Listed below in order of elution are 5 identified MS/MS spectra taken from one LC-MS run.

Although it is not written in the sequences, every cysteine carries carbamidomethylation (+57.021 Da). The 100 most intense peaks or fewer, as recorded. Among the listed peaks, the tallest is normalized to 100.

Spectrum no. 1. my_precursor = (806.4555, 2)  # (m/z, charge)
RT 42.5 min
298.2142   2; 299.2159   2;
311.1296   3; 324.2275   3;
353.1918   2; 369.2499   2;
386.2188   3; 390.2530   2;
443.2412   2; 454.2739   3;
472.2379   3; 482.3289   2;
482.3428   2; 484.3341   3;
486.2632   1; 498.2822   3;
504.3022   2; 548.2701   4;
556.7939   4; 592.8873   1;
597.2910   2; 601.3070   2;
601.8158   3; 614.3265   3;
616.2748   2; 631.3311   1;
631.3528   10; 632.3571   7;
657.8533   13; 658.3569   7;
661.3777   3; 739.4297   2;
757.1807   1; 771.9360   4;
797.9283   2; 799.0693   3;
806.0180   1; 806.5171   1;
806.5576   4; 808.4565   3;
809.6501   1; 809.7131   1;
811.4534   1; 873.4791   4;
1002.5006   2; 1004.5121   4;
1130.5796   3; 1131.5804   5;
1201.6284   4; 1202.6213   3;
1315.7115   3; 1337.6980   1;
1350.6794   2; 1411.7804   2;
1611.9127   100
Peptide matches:
1. ALILAEQEIQNNKK (confidence 0.90)
Chemical formula: C70H122N20O23; Calculated monoisotopic mass: 1610.8992 Da; Cleavages seen: 6 of 13; Taxon: Flavobacterium johnsoniae
Ions assigned: [(298.21, "b3"), (482.33, "b5"), (486.26, "y4-NH3"), (556.79, "y9-H2O^2"), (601.31, "y10^2"), (614.33, "y5-NH3"), (631.35, "y5"), (632.36, "y5 iso1"), (657.85, "y11^2"), (658.36, "y11^2 iso1"), (739.43, "b7"), (797.93, "precursor-NH3^2"), (873.48, "y7"), (1130.58, "y9"), (1131.58, "y9 iso1"), (1201.63, "y10"), (1202.62, "y10 iso1"), (1337.70, "b12"), (1611.91, "precursor")]

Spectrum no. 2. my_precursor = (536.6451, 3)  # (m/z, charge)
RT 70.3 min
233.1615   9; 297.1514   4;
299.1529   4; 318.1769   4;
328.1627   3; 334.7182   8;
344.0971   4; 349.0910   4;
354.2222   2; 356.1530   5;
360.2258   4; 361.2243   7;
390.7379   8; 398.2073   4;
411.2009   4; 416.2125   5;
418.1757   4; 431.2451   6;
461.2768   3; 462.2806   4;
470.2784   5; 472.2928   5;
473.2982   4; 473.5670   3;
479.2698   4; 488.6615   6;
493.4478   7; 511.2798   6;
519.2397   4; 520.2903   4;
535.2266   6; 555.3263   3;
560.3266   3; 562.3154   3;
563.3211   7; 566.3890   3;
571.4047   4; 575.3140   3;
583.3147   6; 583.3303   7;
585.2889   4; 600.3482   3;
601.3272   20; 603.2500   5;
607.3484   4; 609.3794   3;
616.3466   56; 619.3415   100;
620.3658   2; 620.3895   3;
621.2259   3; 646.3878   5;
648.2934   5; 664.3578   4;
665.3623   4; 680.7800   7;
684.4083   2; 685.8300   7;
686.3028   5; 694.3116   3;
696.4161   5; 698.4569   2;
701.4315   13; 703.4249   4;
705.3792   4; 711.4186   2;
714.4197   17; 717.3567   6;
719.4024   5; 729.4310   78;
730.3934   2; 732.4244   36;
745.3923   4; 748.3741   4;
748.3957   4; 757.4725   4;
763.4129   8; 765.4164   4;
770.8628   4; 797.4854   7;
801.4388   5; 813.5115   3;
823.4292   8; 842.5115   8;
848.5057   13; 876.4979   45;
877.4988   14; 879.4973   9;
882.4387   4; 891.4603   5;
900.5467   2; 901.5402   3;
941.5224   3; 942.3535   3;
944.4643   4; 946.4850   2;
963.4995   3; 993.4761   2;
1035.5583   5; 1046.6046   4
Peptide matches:
1. KPVGSFLFLGTTGVGK (confidence 0.90)
Chemical formula: C76H122N18O20; Calculated monoisotopic mass: 1606.9083 Da; Cleavages seen: 7 of 15; Taxon: Flavobacterium johnsoniae
Ions assigned: [(360.23, "y4"), (431.25, "y9-H2O^2"), (461.28, "y5"), (562.32, "y6"), (601.33, "y7-H2O"), (616.35, "b6"), (619.34, "y7"), (701.43, "a7"), (711.42, "b7-H2O"), (714.42, "y8-H2O"), (729.43, "b7"), (732.42, "y8"), (848.51, "a8"), (876.50, "b8"), (877.50, "b8 iso1"), (879.50, "y9"), (1046.60, "b10")]

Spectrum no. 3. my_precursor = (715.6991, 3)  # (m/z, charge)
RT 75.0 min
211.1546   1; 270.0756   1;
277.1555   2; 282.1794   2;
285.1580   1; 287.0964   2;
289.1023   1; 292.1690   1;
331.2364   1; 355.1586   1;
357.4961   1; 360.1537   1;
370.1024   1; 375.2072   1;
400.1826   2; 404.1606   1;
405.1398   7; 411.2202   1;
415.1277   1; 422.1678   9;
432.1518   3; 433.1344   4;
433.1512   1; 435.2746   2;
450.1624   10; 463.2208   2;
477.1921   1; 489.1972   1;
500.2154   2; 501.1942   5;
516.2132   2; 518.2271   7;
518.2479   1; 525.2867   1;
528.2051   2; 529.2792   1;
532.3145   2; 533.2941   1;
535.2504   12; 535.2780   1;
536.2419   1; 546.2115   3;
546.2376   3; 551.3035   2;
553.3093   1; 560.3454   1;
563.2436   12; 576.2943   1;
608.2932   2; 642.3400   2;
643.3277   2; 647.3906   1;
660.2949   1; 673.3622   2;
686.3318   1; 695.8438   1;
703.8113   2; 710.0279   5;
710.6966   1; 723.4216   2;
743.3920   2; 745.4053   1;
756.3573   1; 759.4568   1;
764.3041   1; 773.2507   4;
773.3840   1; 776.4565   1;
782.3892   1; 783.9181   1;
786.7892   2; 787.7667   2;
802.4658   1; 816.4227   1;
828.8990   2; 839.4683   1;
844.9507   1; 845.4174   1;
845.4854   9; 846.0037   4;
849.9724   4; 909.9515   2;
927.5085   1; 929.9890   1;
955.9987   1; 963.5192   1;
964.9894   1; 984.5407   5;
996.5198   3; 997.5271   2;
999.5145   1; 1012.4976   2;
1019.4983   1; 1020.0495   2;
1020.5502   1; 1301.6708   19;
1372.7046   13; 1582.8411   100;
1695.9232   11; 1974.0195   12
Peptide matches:
1. GNDYLPLAPAHTLMNGFSVK (confidence 0.98)
Chemical formula: C97H149N25O28S; Calculated monoisotopic mass: 2144.0725 Da; Cleavages seen: 10 of 19; Taxon: Flavobacterium johnsoniae
Ions assigned: [(270.08, "b3-NH3"), (277.16, "YL internal"), (282.18, "PLA internal"), (287.10, "b3"), (422.17, "a4"), (432.15, "b4-H2O"), (433.13, "b4-NH3"), (433.15, "b4-H2O iso1"), (450.16, "b4"), (535.25, "a5"), (546.21, "b5-NH3"), (563.24, "b5"), (642.34, "y12-H2O^2"), (660.29, "b6"), (710.03, "precursor-NH3^3"), (743.39, "y14^2"), (756.36, "b7-NH3"), (773.38, "b7"), (782.39, "y7"), (839.47, "y16-H2O^2"), (929.99, "y17^2"), (996.52, "y9"), (997.53, "y9 iso1"), (1012.50, "b10"), (1301.67, "y12"), (1372.70, "y13"), (1582.84, "y15"), (1695.92, "y16"), (1974.02, "y18")]

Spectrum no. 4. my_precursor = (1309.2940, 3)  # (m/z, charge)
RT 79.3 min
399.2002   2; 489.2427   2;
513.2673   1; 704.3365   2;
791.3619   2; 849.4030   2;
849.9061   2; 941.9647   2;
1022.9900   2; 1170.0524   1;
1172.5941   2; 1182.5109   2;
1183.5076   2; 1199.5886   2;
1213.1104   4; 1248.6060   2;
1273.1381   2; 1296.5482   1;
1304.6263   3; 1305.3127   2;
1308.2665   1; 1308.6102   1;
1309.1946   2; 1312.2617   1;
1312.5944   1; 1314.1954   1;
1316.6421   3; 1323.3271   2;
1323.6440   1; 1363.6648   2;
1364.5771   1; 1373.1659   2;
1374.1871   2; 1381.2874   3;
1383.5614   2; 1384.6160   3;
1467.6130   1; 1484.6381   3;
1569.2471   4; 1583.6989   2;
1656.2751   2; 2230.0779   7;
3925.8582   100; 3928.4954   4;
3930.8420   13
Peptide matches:
1. ADLFSDKVTAAASYYDINVANLVTSNPMYSSQGGEAR (confidence 0.90)
Chemical formula: C170H261N45O60S; Calculated monoisotopic mass: 3924.8476 Da; Cleavages seen: 9 of 36; Taxon: Flavobacterium johnsoniae
Ions assigned: [(489.24, "y5"), (704.34, "y7"), (791.36, "y8"), (1022.99, "b19^2"), (1172.59, "b12-H2O"), (1182.51, "y11"), (1183.51, "y11 iso1"), (1213.11, "b23-NH3^2"), (1296.55, "y12"), (1363.66, "b26-H2O^2"), (1467.61, "y14-NH3"), (1484.64, "y14"), (1583.70, "y15"), (2230.08, "b21"), (3925.86, "precursor")]

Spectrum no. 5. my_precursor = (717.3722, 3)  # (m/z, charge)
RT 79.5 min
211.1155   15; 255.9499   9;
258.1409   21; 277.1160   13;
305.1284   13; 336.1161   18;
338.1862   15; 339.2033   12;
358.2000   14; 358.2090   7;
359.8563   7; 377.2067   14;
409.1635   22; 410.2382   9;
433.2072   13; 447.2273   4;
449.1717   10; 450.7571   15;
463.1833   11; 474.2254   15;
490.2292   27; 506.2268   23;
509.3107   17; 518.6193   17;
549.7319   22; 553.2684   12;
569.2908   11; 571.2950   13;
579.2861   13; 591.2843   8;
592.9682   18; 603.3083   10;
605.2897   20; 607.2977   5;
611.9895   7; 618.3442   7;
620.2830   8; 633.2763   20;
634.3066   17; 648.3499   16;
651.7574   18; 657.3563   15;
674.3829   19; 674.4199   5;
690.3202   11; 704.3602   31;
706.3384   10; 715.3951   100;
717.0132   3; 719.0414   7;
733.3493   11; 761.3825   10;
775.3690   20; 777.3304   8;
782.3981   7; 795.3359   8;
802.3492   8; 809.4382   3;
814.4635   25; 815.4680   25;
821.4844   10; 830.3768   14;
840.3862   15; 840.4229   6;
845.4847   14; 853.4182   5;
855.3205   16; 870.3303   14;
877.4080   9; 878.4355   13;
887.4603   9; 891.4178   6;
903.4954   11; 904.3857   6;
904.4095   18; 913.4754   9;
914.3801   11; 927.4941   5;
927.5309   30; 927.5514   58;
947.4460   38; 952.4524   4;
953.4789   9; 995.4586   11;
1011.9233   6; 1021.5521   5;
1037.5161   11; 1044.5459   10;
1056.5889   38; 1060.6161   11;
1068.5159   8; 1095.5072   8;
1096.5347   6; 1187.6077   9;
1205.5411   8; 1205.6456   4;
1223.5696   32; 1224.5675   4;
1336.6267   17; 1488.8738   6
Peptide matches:
1. VADYGVVGDAFEIVPQLTEK (confidence 0.99)
Chemical formula: C98H152N22O32; Calculated monoisotopic mass: 2149.0943 Da; Cleavages seen: 11 of 19; Taxon: Flavobacterium johnsoniae
Ions assigned: [(258.14, "a3"), (336.12, "DYG internal"), (339.20, "PQL internal"), (358.20, "y6^2"), (377.21, "y3"), (463.18, "DAFE internal"), (506.23, "b5"), (569.29, "PQLTE internal"), (605.29, "b6"), (618.34, "y5"), (704.36, "b7"), (715.40, "y6"), (761.38, "b8"), (814.46, "y7"), (815.47, "y7 iso1"), (927.55, "y8"), (947.45, "b10"), (1056.59, "y9"), (1205.54, "b12-H2O"), (1223.57, "b12"), (1224.57, "b12 iso1"), (1336.63, "b13")]

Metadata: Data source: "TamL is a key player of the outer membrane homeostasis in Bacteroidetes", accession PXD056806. Derived from Flavobacterium johnsoniae. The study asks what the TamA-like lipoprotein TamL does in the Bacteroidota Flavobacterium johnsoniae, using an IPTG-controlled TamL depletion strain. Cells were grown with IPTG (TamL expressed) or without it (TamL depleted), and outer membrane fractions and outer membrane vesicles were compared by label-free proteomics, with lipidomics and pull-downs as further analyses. Recorded for this sample: medium: CYE medium. Peptides were produced with trypsin as the protease. Run on timsTOF Pro.